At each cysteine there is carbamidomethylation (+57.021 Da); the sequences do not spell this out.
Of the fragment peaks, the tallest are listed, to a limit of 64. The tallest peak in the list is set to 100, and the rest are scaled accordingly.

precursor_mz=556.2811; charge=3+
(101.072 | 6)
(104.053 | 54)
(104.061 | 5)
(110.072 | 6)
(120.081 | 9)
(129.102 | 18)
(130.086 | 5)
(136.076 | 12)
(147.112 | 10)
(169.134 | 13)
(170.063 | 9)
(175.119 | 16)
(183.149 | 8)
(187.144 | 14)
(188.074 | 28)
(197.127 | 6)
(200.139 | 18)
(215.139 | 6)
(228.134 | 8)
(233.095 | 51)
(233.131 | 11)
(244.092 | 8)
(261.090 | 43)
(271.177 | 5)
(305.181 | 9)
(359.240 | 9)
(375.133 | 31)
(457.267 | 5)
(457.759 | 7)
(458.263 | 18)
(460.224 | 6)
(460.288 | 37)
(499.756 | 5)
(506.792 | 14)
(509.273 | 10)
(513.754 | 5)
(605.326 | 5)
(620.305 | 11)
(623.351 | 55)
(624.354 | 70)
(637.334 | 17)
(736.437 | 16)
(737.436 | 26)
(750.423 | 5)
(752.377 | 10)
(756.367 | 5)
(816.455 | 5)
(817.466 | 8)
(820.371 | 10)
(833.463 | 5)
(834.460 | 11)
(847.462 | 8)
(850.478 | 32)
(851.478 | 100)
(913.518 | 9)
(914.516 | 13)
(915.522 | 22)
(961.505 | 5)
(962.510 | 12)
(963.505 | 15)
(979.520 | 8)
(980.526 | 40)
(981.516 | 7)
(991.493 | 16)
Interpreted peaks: {"y1 +K": 147.112, "y3 +SA": 305.181, "y5 +GF": 509.273, "y6 +Q": 637.334, "y7 +I": 750.423, "y8 +P": 847.462, "y9 +N": 961.505, "b7": 820.371, "y1-H2O": 129.102, "y1-NH3": 130.086, "y2-H2O": 200.139, "y6-NH3": 620.305, "b7-CH4SO": 756.367, "Imm-Q": 101.072, "Imm-M": 104.053, "Imm-F": 120.081}
Proposed peptide: MLDM[Oxidation]KANPIQGFSAK
Match probability: 70%
Also possible: M[Oxidation]LDMKANPIQGFSAK [15%]
From protein: Cytochrome c oxidase subunit 4 isoform 1, mitochondrial (Cox4i1, P19783)
Taxon: Mus musculus

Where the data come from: This one is from Mus musculus. The sample: genotype: wild type; material: heart; extract: integral membrane fraction (carbonate-extracted); time: adult. The protein sample was treated with trypsin for digestion.